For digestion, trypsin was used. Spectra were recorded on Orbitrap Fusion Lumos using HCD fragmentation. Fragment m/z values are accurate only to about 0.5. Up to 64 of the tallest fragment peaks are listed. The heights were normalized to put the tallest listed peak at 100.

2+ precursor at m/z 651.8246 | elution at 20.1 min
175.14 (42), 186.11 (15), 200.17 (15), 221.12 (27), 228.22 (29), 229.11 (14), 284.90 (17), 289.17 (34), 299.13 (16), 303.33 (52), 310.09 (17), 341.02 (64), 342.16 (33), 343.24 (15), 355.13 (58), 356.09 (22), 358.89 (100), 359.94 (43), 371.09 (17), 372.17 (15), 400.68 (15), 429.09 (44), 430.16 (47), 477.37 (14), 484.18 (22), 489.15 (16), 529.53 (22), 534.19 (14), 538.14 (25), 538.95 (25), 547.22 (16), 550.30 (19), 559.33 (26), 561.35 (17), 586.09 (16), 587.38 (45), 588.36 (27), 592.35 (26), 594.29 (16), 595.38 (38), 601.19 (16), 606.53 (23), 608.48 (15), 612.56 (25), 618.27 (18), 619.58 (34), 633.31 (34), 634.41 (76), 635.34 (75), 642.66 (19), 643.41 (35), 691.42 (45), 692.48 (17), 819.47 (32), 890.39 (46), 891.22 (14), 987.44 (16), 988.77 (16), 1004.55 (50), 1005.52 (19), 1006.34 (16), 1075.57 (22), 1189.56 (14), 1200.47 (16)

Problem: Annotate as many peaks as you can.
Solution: 175.14 is y1; 303.33 is y2; 691.42 is y6; 819.47 is y7; 890.39 is y8; 1004.55 is y9; 1075.57 is y10; 1189.56 is y11; 228.22 is b2; 299.13 is b3; 484.18 is b5; 587.38 is y5-NH3; 594.29 is b6-H2O; 200.17 is a2; 595.38 is y11^2 or b6-NH3; 692.48 is y6 iso1; 891.22 is y8 iso1; 1005.52 is y9 iso1

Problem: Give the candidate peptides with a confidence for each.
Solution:
1) INANAQSDADKR - 99%

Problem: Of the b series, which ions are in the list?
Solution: b2, b3 and b5.

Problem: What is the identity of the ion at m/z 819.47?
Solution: The peak at m/z 819.47 comes from y7, that is, the last 7 residues (QSDADKR), charge 1+.

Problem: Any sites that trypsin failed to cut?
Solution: missed=1; after K11.